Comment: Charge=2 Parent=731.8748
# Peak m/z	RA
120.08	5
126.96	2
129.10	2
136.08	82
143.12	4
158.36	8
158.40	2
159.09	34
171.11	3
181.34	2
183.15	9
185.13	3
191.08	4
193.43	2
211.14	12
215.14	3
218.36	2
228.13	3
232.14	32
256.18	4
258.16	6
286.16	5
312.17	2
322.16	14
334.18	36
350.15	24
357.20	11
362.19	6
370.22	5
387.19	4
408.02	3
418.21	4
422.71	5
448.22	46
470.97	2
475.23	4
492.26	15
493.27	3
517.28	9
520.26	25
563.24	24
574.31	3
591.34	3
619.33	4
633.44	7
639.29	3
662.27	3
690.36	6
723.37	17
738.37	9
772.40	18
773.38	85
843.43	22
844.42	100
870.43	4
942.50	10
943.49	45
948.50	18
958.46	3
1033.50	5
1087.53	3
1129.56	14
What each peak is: 844.42 is y8+; 773.38 is y7+; 136.08 is Y immonium; 448.22 is y4+; 943.49 is y9+; 334.18 is b3+; 159.09 is W immonium; 232.14 is y2+; 520.26 is b4+; 563.24 is y5+; 350.15 is int. YW; 492.26 is a4+; 1129.56 is y10+; 322.16 is int. YW-CO; 211.14 is int. PL; 357.20 is int. WVA; 183.15 is int. PL-CO; 690.36 is b6+; 258.16 is int. WV-CO; 422.71 is y8++; 286.16 is int. WV; 143.12 is a2+; 387.19 is y7++; 619.33 is b5+; 171.11 is b2+
Matches:
  GLYWVAPLN(+0.98)TDGR, 0.99
Molecular formula: C67H99N17O20 | Calculated monoisotopic mass: 1461.7252 Da | Error: +6.7 ppm | Matched intensity: 75% | Bonds covered: 8 of 12 | Protein: Olfactomedin-4 (OLFM4, Q6UX06) | Location: 286-298

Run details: The specimen is from Homo sapiens. Enzyme: trypsin. Frag. method: HCD.